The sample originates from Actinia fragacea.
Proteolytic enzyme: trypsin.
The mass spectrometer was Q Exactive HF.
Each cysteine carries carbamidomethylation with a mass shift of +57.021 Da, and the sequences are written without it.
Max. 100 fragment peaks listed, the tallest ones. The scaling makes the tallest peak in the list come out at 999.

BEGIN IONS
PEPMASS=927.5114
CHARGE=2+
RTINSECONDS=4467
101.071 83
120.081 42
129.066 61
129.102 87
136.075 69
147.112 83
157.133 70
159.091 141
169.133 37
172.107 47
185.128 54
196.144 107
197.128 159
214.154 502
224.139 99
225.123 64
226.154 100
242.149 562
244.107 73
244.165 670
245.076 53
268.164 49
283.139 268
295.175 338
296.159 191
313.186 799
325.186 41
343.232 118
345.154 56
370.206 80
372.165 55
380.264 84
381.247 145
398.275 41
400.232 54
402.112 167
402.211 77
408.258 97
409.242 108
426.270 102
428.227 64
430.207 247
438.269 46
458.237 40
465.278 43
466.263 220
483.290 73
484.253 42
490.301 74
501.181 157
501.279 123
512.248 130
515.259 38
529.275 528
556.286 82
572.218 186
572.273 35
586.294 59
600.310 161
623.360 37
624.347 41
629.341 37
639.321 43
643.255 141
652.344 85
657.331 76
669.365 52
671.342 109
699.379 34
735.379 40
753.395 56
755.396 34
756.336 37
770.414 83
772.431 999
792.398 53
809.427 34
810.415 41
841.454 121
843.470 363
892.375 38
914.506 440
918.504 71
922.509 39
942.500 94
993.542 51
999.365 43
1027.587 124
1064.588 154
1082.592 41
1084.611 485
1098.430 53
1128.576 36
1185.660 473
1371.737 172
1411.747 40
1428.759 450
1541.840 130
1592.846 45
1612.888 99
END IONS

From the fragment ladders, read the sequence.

Taking the precursor at m/z 927.5114 with its charge of 2+, we get a neutral mass of 1853.008 Da.

The y series goes from the C-terminus, and its starting value is water plus a proton (19.018):
y1 147.112: +128.094 = K
y2 244.165: +97.053 = P
y3 343.232: +99.067 = V
y4 490.301: +147.069 = F
y? 772.431: +282.130 = residues not identified by this step
y? 843.470: +71.039 = A
y? 914.506: +71.036 = A
y? 1027.587: +113.081 = L/I
y? 1084.611: +57.024 = G
y? 1185.660: +101.049 = T
y? 1371.737: +186.077 = W
y? 1428.759: +57.022 = G
y? 1541.840: +113.081 = L/I
y? 1612.888: +71.048 = A
From: last y ion; to: whole peptide (MH+); difference: 241.13 = a gap, perhaps L/I + Q

b series, N-terminal residue first, counted from a proton (1.007):
b2 242.149: +241.142 = a gap, perhaps L/I + Q
b3 313.186: +71.037 = A
b4 426.270: +113.084 = L/I
b5 483.290: +57.020 = G
b6 669.365: +186.075 = W
b7 770.414: +101.049 = T
b? 1082.592: +312.178 = residues not identified by this step

Partial sequence: <gap 241.142>ALGWTGLAA<gap 282.130>FVPK. Read L as L or I.

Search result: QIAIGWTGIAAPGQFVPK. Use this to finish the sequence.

241.142: QI, 241.143 by calculation
282.130: PGQ, 282.133 by calculation
Peptide mass: 1853.020 Da (calculated).

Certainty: strong, 90%
Peak assignments: 772.43 is y7, 313.19 is b3, 244.17 is y2, 242.15 is b2, 529.28 is internal PGQFV, 214.15 is a2, 1084.61 is y11, 1185.66 is y12, 1428.76 is y14, 914.51 is y9, 843.47 is y8, 295.18 is b3-H2O, 283.14 is internal PGQ, 430.21 is internal PGQF, 466.26 is b5-NH3, 296.16 is b3-NH3, 1371.74 is y13, 197.13 is internal VP, 1064.59 is b11-H2O, 159.09 is imm W, 1541.84 is y15, 1027.59 is y10, 343.23 is y3, 409.24 is b4-NH3, 426.27 is b4, 226.15 is y2-H2O, 224.14 is b2-H2O, 1612.89 is y16, 408.26 is b4-H2O, 129.10 is y1-H2O, 652.34 is b6-NH3, 101.07 is a1, 770.41 is b7, 147.11 is y1, 490.30 is y4, 244.11 is internal GW, 483.29 is b5, 918.50 is precursor-H2O^2, 157.13 is internal IA-CO, 428.23 is internal AIGW, 225.12 is b2-NH3, 345.15 is internal GWT, 753.40 is b7-NH3, 185.13 is internal IA, 669.37 is b6, 993.54 is b10-H2O, 1592.85 is b16-H2O, 465.28 is b5-H2O, 120.08 is imm F, 398.28 is a4, 1082.59 is b11, 810.42 is b8-NH3, 458.24 is internal IGWT, 922.51 is b9-H2O, 169.13 is internal VP-CO, 809.43 is b8-H2O